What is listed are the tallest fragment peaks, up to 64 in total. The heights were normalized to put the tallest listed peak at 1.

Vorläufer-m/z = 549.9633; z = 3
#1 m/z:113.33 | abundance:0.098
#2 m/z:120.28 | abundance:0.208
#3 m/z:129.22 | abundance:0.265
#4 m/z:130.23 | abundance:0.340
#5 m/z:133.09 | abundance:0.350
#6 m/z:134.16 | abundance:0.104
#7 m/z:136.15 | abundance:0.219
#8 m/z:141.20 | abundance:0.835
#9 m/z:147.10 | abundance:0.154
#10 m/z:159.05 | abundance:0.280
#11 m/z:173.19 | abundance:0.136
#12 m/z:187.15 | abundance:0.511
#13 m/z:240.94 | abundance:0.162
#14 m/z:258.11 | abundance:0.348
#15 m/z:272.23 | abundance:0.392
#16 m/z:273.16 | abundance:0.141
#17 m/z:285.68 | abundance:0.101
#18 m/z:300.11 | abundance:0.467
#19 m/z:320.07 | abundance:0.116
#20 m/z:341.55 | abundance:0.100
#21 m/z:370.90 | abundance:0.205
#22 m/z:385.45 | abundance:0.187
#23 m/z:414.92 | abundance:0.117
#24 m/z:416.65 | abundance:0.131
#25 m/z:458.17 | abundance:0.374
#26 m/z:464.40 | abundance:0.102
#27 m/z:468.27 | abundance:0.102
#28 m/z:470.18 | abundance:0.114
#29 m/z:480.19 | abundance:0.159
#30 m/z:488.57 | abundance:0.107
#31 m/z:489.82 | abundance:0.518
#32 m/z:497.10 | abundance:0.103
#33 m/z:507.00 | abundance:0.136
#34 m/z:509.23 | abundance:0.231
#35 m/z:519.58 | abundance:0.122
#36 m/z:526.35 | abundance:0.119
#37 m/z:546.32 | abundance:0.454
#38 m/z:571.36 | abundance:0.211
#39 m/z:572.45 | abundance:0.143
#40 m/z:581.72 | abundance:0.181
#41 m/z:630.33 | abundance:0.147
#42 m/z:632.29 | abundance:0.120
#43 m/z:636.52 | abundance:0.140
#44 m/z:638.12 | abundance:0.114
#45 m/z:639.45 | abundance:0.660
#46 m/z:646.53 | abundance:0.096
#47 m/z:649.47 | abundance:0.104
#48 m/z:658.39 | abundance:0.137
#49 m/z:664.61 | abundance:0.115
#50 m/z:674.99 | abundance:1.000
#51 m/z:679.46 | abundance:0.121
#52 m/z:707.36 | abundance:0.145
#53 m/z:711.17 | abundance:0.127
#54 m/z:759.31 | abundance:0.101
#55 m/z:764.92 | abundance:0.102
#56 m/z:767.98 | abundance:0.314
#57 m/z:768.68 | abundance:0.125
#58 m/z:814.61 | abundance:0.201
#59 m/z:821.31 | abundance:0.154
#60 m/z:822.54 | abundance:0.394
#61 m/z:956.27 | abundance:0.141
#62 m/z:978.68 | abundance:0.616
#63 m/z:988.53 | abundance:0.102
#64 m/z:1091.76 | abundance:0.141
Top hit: LWADALGVDAKDFVK, 0.99
Mass error: +0.8 ppm
Matched intensity: 45%
Backbone bonds with an ion: 10 of 14
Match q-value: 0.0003
Measured neutral mass: 1646.868 Da
Explained peaks: 120.28 (imm(F)), 129.22 (y1-H2O), 147.10 (y1), 159.05 (imm(W)), 272.23 (a2), 300.11 (b2), 468.27 (b4-H2O), 489.82 (y9^2+), 507.00 (b10^2+), 546.32 (y10^2+), 581.72 (y11^2+), 636.52 (y5), 639.45 (y12^2+), 674.99 (y13^2+), 707.36 (y6), 767.98 (y14^2+), 822.54 (y7), 978.68 (y9), 1091.76 (y10)

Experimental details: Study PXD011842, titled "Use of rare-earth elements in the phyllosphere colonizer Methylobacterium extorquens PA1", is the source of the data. The material is from Methylorubrum extorquens PA1. Experimental condition: strain: PA1; material: bacterial cells. Proteolysis was carried out with trypsin. The peptide ions were fragmented by HCD; the mass spectrometer was Orbitrap Fusion. The fragment scans are low resolution (about ±0.5 m/z).